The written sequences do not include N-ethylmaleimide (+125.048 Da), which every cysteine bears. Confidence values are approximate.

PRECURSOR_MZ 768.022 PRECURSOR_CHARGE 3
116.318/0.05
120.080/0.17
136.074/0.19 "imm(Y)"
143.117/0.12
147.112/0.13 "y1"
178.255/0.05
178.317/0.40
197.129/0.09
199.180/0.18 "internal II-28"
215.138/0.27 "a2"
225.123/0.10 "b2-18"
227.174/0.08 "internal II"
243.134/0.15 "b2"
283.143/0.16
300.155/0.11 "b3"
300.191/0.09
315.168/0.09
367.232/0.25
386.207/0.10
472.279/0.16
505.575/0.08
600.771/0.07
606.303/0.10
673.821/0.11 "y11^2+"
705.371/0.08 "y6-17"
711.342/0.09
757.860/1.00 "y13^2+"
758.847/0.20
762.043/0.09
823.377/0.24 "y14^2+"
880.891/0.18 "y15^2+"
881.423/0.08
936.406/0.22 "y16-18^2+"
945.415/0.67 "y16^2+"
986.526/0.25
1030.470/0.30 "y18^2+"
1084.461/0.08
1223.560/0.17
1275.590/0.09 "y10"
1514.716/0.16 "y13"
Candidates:
- ELGIEDMPAACMHGAIIYDK: 90%
Modifications: only the fixed ones | Elemental formula: C100H156N24O32S3 | Calculated mass: 2301.0480 Da | Matched intensity: 59% | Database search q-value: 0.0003 | Observed mass: 2301.044 Da | Order taken from the database: E1-L2, P8-A9, C11-D19

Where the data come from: Species listed for the study: Yarrowia lipolytica and Rhodotorula toruloides. Experimental condition: strain: IFO0880; material: cells; method: label-free data-dependent acquisition, Orbitrap Fusion Lumos. Proteolysis: trypsin. Fragmentation was done with HCD.